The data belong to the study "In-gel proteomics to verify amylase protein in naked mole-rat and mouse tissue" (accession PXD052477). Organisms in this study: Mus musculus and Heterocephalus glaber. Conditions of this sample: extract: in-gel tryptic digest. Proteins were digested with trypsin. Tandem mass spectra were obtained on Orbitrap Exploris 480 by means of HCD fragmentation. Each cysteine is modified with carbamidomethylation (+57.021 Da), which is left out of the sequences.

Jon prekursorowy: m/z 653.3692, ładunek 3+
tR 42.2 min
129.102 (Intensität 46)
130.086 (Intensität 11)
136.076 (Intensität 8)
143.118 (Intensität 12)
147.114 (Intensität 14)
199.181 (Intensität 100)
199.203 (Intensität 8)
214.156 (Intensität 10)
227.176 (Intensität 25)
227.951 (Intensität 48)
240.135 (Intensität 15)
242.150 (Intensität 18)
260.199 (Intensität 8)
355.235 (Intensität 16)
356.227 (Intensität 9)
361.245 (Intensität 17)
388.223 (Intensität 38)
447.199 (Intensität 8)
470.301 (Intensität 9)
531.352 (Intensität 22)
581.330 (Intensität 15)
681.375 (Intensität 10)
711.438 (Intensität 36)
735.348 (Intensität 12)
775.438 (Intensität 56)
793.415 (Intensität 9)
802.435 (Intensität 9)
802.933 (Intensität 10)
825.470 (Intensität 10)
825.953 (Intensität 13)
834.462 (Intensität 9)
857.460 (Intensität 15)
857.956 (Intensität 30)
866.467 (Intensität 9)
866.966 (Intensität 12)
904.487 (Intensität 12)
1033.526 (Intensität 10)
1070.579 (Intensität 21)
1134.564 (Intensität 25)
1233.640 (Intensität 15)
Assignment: LIQLEKVTEEPM[Oxidation]GITLK
ID confidence: almost certain, 99%
Alternatives: nothing close
Formula: C87H152N20O28S; Measured neutral mass: 1957.086 Da
Peak labels: [(147.114, "y1+"), (260.199, "y2+"), (361.245, "y3+"), (531.352, "y5+"), (775.438, "y7+"), (388.223, "y7++"), (904.487, "y8+"), (1033.526, "y9+"), (1134.564, "y10+"), (1233.640, "y11+"), (681.375, "y12++"), (802.435, "y14++"), (866.467, "y15++"), (227.176, "b2+"), (355.235, "b3+"), (129.102, "y1-H2O+"), (130.086, "y1-NH3+"), (711.438, "y7-CH4SO+"), (356.227, "y7-CH4SO++"), (1070.579, "y10-CH4SO+"), (834.462, "y15-CH4SO++"), (857.460, "y15-H2O++"), (857.956, "y15-NH3++"), (199.181, "a2+"), (214.156, "IQ-CO internal"), (242.150, "IQ internal"), (470.301, "LEKV internal"), (802.933, "y14++ iso1"), (866.966, "y15++ iso1")]